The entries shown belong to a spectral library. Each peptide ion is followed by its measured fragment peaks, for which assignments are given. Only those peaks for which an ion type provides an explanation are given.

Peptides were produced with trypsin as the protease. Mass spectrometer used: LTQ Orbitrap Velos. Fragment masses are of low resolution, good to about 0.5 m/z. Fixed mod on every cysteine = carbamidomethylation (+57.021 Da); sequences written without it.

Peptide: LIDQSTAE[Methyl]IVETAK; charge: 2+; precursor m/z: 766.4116
	mz 319.19 | I 0.16 | label y3
	mz 448.29 | I 0.62 | label y4
	mz 470.28 | I 0.19 | label b4
	mz 547.35 | I 0.66 | label y5
	mz 548.33 | I 0.18 | label y5 isotope
	mz 557.41 | I 0.26 | label b5
	mz 640.41 | I 0.14 | label b6-H2O
	mz 653.47 | I 0.32 | label y12 2+
	mz 658.38 | I 0.20 | label b6
	mz 660.43 | I 0.43 | label y6
	mz 661.49 | I 0.16 | label y6 isotope
	mz 711.45 | I 0.20 | label b7-H2O
	mz 729.49 | I 0.38 | label b7
	mz 730.48 | I 0.21 | label b7 isotope
	mz 803.47 | I 0.87 | label y7
	mz 804.49 | I 0.26 | label y7 isotope
	mz 872.45 | I 0.23 | label b8
	mz 873.46 | I 0.13 | label b8 isotope
	mz 874.48 | I 1.00 | label y8
	mz 875.46 | I 0.28 | label y8 isotope
	mz 975.53 | I 0.84 | label y9
	mz 976.53 | I 0.38 | label y9 isotope
	mz 985.48 | I 0.30 | label b9
	mz 1062.56 | I 1.00 | label y10
	mz 1063.56 | I 0.38 | label y10 isotope
	mz 1084.58 | I 0.31 | label b10
	mz 1085.61 | I 0.15 | label b10 isotope
	mz 1190.66 | I 0.23 | label y11
	mz 1213.50 | I 0.13 | label b11
	mz 1288.63 | I 0.16 | label y12-NH3
	mz 1305.63 | I 0.80 | label y12
	mz 1306.59 | I 0.55 | label y12 isotope
P(correct): 90%